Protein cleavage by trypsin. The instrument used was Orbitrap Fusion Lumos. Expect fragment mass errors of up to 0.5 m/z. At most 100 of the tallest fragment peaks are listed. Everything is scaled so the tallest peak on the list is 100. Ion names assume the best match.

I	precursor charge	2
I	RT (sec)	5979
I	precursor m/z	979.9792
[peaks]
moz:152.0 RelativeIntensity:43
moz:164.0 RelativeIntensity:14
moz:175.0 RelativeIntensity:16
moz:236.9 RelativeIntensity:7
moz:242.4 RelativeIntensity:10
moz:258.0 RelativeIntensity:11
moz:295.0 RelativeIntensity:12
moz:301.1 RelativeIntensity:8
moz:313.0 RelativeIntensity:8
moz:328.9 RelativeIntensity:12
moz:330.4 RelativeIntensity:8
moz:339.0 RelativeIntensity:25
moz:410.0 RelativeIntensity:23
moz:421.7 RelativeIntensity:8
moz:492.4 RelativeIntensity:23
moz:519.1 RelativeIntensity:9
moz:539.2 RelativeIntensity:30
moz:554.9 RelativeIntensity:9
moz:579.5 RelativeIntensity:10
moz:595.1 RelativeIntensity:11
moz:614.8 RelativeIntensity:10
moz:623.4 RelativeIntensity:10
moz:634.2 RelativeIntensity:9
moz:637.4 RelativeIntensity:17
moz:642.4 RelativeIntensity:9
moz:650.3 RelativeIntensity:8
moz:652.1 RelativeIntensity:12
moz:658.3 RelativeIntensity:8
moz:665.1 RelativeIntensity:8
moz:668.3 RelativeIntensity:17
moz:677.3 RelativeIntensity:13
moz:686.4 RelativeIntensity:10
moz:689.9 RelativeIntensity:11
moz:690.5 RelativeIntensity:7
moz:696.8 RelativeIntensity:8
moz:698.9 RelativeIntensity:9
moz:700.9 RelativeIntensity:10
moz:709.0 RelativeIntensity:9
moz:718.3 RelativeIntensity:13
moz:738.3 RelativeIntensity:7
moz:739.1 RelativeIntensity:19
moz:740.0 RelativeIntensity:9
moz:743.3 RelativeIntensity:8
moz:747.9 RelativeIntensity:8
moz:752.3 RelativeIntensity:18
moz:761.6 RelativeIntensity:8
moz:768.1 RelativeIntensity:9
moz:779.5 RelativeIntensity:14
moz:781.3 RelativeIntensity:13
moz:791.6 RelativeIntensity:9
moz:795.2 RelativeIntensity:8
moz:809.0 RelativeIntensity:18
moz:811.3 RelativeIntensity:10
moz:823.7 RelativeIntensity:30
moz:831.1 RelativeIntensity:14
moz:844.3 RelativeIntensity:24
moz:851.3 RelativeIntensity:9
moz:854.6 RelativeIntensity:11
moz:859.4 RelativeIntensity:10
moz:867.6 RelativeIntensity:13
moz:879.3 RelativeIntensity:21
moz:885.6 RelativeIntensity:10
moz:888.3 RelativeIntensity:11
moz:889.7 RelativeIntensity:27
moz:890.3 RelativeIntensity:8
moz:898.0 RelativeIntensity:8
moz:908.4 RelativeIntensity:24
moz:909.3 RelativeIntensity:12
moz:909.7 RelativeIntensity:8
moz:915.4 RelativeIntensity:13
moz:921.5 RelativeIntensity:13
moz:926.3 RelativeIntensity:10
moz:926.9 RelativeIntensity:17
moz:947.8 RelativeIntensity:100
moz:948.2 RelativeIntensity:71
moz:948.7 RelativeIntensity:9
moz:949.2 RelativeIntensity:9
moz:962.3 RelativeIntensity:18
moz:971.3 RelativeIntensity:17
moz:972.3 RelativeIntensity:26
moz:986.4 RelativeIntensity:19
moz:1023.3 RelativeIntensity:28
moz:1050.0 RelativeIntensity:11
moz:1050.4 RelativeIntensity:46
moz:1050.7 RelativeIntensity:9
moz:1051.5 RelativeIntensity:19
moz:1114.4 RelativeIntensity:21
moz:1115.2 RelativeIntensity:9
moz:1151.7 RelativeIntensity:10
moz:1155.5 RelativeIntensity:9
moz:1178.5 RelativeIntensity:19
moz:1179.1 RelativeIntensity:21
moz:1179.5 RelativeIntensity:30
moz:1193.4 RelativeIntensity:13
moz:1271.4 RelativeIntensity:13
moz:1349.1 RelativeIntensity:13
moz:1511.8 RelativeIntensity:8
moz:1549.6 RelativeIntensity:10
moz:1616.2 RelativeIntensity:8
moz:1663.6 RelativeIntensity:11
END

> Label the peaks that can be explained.
1050.4 y10, 539.2 b5, 339.0 b3, 908.4 y8, 410.0 b4, 1178.5 y11, 752.3 y6, 668.3 b6, 175.0 y1, 781.3 b7, 909.3 y8+i, 1549.6 y14, 851.3 y7, 554.9 b11^2, 890.3 y8-18, 650.3 b6-18

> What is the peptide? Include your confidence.
1) (pyro)-QLNAEELKAAGVSEDM(ox)VR, 0.99

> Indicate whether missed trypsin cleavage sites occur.
1, located after K8.